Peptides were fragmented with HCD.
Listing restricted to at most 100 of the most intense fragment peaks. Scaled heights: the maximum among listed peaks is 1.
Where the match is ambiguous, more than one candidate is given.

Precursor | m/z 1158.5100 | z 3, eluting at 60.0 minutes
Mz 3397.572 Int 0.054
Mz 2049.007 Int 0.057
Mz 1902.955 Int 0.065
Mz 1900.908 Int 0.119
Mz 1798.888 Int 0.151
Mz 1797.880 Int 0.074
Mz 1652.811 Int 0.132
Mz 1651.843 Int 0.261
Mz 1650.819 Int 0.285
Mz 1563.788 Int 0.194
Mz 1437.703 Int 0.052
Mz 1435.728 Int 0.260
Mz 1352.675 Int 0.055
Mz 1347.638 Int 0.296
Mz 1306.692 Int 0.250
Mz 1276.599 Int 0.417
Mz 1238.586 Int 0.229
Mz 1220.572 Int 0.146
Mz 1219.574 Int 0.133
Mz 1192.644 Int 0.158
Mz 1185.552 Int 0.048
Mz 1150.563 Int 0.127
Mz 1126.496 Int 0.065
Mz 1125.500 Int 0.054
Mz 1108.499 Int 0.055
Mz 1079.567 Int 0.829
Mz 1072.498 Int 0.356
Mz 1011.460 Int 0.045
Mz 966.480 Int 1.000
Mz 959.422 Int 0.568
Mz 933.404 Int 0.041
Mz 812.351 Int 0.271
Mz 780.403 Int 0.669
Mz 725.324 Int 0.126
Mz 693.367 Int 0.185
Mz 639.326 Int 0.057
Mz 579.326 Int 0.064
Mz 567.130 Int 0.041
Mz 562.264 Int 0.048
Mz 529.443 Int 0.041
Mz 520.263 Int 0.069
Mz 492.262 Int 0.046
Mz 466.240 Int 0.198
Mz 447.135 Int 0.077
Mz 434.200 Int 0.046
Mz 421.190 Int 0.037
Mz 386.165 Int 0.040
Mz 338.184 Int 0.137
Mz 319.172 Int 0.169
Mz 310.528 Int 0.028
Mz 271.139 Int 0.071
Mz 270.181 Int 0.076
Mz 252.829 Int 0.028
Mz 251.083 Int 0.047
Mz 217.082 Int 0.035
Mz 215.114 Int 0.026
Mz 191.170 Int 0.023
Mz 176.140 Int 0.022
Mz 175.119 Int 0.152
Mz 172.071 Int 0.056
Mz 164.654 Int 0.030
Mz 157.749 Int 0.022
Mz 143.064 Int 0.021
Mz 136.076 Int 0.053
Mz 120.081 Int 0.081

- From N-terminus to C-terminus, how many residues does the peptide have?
  The peptide has 31 residues.

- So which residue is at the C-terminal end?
  Arginine, R.

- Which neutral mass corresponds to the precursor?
  Taking the proton mass 1.00728 off the m/z and then multiplying by 3 gives 3472.508 Da.

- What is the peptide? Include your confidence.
  NGVDFEGTFHVNTVTDDDYAGFLFSYQDSGR
Match confidence: near certain, 99%

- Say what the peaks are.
  Imm-F (120.081) | Imm-Y (136.076) | b2 (172.071) | y1 (175.119) | y2-NH3 (215.114) | b3 (271.139) | y3 (319.172) | b4 (386.165) | y4 (434.200) | TDDD internal (447.135) | y5 (562.264) | y6 (725.324) | y7 (812.351) | y8 (959.422) | y9 (1072.498) | y10 (1219.574) | y10 iso1 (1220.572) | y11 (1276.599) | y12 (1347.638)